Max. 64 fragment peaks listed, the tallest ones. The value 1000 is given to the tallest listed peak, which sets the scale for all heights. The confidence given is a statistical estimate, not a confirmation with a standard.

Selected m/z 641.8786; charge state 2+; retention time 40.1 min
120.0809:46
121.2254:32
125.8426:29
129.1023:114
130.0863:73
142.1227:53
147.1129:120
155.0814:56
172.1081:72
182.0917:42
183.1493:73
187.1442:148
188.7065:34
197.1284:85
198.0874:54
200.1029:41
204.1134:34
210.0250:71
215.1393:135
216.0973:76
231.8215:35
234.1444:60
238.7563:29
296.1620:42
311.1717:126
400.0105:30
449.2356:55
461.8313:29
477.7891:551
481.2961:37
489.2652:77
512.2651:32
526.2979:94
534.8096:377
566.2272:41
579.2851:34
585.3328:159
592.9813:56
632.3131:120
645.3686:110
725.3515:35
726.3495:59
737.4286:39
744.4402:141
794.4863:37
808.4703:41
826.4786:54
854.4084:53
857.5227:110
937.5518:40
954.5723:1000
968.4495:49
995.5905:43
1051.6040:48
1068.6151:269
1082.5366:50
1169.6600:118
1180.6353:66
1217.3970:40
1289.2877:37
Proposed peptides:
1. ITNPIVRPSSAK - confident
Modified residues: none
Theoretical neutral mass: 1281.7405 Da
Bond coverage: 8 of 11
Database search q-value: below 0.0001
Protein: BRCA2-interacting transcriptional repressor EMSY (LOC113493186, A0A7E5VEX5)
Species: Trichoplusia ni
Observed mass: 1281.743 Da
Peak assignments:
120.0809:46 unassigned
121.2254:32 unassigned
125.8426:29 unassigned
129.1023:114 y(1)-18
130.0863:73 y(1)-17
142.1227:53 unassigned
147.1129:120 y(1)
155.0814:56 unassigned
172.1081:72 unassigned
182.0917:42 unassigned
183.1493:73 unassigned
187.1442:148 a(2)
188.7065:34 unassigned
197.1284:85 b(2)-18
198.0874:54 int(TN-18)
200.1029:41 unassigned
204.1134:34 unassigned
210.0250:71 unassigned
215.1393:135 b(2)
216.0973:76 int(TN)
231.8215:35 unassigned
234.1444:60 unassigned
238.7563:29 unassigned
296.1620:42 unassigned
311.1717:126 b(3)-18
400.0105:30 unassigned
449.2356:55 unassigned
461.8313:29 unassigned
477.7891:551 y(9)^2+
481.2961:37 unassigned
489.2652:77 y(5)
512.2651:32 unassigned
526.2979:94 y(10)-17^2+
534.8096:377 y(10)^2+
566.2272:41 unassigned
579.2851:34 unassigned
585.3328:159 y(11)^2+
592.9813:56 unassigned
632.3131:120 unassigned
645.3686:110 y(6)
725.3515:35 unassigned
726.3495:59 unassigned
737.4286:39 unassigned
744.4402:141 y(7)
794.4863:37 b(7)
808.4703:41 unassigned
826.4786:54 unassigned
854.4084:53 unassigned
857.5227:110 y(8)
937.5518:40 y(9)-17
954.5723:1000 y(9)
968.4495:49 unassigned
995.5905:43 unassigned
1051.6040:48 unassigned
1068.6151:269 y(10)
1082.5366:50 unassigned
1169.6600:118 y(11)
1180.6353:66 unassigned
1217.3970:40 unassigned
1289.2877:37 unassigned

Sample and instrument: Sample organism: Trichoplusia ni. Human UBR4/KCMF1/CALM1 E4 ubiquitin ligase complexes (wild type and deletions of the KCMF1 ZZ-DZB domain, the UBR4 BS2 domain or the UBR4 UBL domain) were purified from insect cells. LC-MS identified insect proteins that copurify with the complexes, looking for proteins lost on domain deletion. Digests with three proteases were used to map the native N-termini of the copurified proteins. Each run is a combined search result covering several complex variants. Sample details: strain: High Five cells; material: purified recombinant human UBR4/KCMF1/CALM1 complex with copurified insect proteins; extract: HisTrap affinity and size-exclusion purification. Proteolysis: trypsin. Spectra from Orbitrap Exploris 480, fragmentation method HCD.